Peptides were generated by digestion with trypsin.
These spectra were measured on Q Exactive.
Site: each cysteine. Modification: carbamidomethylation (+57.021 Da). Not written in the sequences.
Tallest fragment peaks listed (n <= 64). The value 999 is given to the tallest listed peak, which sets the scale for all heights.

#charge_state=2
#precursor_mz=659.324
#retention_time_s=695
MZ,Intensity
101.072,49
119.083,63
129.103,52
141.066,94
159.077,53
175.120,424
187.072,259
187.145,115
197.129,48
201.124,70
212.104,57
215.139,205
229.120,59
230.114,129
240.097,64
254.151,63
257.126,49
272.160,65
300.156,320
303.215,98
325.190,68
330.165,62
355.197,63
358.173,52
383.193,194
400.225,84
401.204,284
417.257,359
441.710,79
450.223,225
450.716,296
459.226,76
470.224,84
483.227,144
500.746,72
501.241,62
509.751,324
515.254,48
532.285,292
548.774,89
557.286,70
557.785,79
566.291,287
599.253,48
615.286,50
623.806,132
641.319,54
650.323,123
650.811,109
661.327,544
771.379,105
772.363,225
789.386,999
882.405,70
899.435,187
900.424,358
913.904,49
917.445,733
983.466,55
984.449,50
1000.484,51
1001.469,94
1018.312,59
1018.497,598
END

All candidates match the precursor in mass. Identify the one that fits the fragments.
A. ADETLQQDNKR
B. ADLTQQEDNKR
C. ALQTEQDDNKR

B (ADLTQQEDNKR). Counting the matched b and y ions gives 7 for A, 15 for B and 5 for C.

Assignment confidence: 0.99
Assignments:
ion	m/z
y_1	175.120
y_2	303.215
y_3	417.257
y_4	532.285
y_5	661.327
y_6	789.386
y_7	917.445
y_7²⁺	459.226
y_8	1018.497
y_8²⁺	509.751
y_9²⁺	566.291
y_10²⁺	623.806
b_2	187.072
b_3	300.156
b_4	401.204
y_4-NH3	515.254
y_6-H2O	771.379
y_6-NH3	772.363
y_7-H2O	899.435
y_7-NH3	900.424
y_7-H2O²⁺	450.223
y_7-NH3²⁺	450.716
y_8-H2O	1000.484
y_8-NH3	1001.469
y_8-H2O²⁺	500.746
y_8-NH3²⁺	501.241
y_9-H2O²⁺	557.286
b_4-H2O	383.193
a_2	159.077
a_3	272.160
precursor-H2O²⁺	650.323
precursor-NH3²⁺	650.811
internal LT-CO	187.145
internal LT-H2O	197.129
internal DL-CO	201.124
internal TQ-H2O	212.104
internal LT	215.139
internal DL	229.120
internal TQ	230.114
internal QQ	257.126
internal DLT	330.165
internal TQQ	358.173
imm(Q)	101.072
y_9-H2O²⁺+i	557.785